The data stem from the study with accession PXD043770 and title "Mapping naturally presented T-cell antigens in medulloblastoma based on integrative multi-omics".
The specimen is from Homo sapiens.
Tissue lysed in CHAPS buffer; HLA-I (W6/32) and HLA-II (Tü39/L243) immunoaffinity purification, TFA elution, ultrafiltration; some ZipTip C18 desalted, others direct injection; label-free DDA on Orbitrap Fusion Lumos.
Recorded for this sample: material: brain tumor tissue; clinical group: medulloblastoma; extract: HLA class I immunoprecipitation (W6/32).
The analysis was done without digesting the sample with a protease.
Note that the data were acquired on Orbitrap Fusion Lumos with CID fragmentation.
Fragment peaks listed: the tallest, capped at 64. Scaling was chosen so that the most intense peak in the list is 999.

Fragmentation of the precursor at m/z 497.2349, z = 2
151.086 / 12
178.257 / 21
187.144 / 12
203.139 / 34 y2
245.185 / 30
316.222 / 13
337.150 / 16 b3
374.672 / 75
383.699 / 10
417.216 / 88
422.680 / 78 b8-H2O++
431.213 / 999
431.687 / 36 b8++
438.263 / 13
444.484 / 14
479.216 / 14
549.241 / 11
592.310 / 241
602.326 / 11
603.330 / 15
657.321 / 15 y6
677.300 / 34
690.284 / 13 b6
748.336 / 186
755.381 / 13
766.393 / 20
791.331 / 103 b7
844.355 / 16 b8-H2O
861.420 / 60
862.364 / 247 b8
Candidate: [Gln->pyro-Glu]-QPQSHETAL, 0.99
Formula: C42H64N12O16; Intensity explained: 23%; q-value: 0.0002; Protein's organism: Homo sapiens; Residues whose order the peaks leave open: Q1-Q3, S4-E6
Looks chimeric with: HPDQAQAIL, 2+, precursor 496.76. Ions: y2 245.185, y3 316.222, b5 549.241, b6 677.300, b7 748.336, b8 861.420